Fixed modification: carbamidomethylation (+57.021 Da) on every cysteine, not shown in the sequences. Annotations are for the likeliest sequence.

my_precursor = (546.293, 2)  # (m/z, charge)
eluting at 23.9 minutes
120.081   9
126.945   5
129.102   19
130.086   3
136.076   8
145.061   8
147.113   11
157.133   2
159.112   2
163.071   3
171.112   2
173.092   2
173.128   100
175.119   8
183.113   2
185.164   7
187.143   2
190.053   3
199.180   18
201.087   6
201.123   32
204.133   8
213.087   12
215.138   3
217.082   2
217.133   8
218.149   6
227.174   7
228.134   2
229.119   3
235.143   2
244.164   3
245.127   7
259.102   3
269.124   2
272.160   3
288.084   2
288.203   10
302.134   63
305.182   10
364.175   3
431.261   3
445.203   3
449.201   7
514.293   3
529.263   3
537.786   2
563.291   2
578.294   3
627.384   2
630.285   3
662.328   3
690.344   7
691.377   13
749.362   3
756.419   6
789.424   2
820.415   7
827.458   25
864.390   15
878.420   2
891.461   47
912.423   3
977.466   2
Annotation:
| m/z | ion |
|---|---|
| 147.113 | y1 |
| 204.133 | y2 |
| 431.261 | y4 |
| 578.294 | y5 |
| 691.377 | y6 |
| 820.415 | y7 |
| 891.461 | y8 |
| 201.123 | b2 |
| 272.160 | b3 |
| 514.293 | b5 |
| 129.102 | y1-H2O |
| 130.086 | y1-NH3 |
| 627.384 | y6-CH4SO |
| 756.419 | y7-CH4SO |
| 827.458 | y8-CH4SO |
| 183.113 | b2-H2O |
| 173.128 | a2 |
| 244.164 | a3 |
| 537.786 | precursor-NH3++ |
| 171.112 | internal VA |
| 173.092 | internal AE-CO |
| 201.087 | internal AE |
| 228.134 | internal NI |
Proposed sequence: TVAELM(ox)NIGK
How sure: 0.70
Runners-up: TVAELM(ox)NLGK, 0.30
Precursor neutral mass: 1090.571 Da

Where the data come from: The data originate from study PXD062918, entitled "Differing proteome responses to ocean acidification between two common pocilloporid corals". Sample organism: Stylophora pistillata. Sample details: material: whole body tissue; treatment: seawater pCO2 ~940 ppm; time: 62 days; medium: seawater at 28 C; method: Q Exactive HF, label-free. Proteins were cut into peptides with trypsin. Acquired with HCD fragmentation.